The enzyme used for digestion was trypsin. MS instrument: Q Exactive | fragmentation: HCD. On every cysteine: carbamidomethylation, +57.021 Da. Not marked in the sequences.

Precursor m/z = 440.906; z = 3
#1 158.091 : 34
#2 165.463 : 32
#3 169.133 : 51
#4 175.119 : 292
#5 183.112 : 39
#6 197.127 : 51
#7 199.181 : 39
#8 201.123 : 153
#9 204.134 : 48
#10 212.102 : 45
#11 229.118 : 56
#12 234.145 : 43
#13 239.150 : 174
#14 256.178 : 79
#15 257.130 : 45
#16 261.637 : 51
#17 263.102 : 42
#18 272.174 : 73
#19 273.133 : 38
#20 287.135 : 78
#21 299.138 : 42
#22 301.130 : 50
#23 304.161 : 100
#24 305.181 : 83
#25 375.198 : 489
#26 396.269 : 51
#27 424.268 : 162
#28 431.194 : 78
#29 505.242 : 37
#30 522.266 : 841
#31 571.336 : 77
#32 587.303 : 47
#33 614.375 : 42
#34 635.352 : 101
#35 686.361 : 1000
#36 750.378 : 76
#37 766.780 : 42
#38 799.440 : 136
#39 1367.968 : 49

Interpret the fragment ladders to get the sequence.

The neutral mass is 1319.696 Da for the 3+ precursor at m/z 440.906.

The y-ion series, read from the C-terminus, with a start of 19.018 (water plus a proton):
y1 175.119: +156.101 = R
y2 304.161: +129.042 = E
y3 375.198: +71.037 = A
y4 522.266: +147.068 = F
y5 635.352: +113.086 = L/I
y6 750.378: +115.026 = D
What remains between the final y ion and the whole peptide (MH+)? 570.33 = a gap, not read here

Starting from a proton (1.007), the b series reads from the N-terminus:
b2 256.178: +255.171 = maybe R + V; order not shown
b4 424.268: +168.090 = maybe A + P; order not shown
b5 571.336: +147.068 = F
b6 686.361: +115.025 = D
b7 799.440: +113.079 = L/I

These steps get as far as [255.171 Da][168.090 Da]FDLFAER, leaving the gaps open. L = Leu or Ile.

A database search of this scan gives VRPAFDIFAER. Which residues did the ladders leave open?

Gap 255.171 -> VR (255.170)
Gap 168.090 -> PA (168.090)
Its calculated mass is 1319.699 Da, and the precursor gives 1319.696.

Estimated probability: 99%
Interpreted peaks: y1 +R (175.119) | y2 +E (304.161) | y3 +A (375.198) | y4 +F (522.266) | y4²⁺ (261.637) | y5 +I (635.352) | y6 +D (750.378) | b2 +VR (256.178) | b4 +PA (424.268) | b5 +F (571.336) | b6 +D (686.361) | b7 +I (799.440) | y1-NH3 (158.091) | y2-NH3 (287.135) | y4-NH3 (505.242) | b2-NH3 (239.150) | a4 (396.269) | internal DI-CO (201.123) | internal DI (229.118) | internal FD (263.102) | internal PAFD (431.194)